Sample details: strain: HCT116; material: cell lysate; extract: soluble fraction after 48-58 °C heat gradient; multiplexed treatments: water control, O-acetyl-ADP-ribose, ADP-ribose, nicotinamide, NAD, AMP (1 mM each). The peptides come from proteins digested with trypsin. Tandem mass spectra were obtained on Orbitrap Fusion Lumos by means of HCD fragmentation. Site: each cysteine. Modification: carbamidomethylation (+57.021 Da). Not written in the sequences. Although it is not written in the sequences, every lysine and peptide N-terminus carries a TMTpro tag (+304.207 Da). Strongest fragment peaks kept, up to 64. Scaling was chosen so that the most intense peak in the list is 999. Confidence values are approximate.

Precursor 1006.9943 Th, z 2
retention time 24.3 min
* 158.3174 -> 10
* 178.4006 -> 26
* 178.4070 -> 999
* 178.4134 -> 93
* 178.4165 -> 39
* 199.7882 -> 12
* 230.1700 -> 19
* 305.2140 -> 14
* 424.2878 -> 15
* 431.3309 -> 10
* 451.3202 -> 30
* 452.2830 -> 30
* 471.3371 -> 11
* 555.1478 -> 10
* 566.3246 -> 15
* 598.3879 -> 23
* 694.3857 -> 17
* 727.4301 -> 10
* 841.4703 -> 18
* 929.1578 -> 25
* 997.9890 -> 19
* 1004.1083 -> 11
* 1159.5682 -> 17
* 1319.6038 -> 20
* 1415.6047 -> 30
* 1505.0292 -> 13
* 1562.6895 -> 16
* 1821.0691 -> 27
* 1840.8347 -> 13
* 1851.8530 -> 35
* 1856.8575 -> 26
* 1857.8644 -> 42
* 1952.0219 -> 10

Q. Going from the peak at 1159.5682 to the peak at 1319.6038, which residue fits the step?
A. The interval measures 160.0356 and matches cysteine (C) with carbamidomethylation, residue mass 160.0306.

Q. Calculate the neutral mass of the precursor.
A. A neutral mass of 2011.974 Da follows from (m/z − 1.00728) × 2.

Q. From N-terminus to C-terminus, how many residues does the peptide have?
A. Peptide length = 11 residues.

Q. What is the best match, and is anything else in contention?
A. FNQCGTCNEFK - 0.99

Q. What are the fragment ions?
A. intact tag = 305.2140 | a1 = 424.2878 | y1 = 451.3202 | b1 = 452.2830 | b2 = 566.3246 | y2 = 598.3879 | b3 = 694.3857 | y3 = 727.4301 | y4 = 841.4703 | p-H2O²⁺ = 997.9890 | y7 = 1159.5682 | y8 = 1319.6038 | b9 = 1415.6047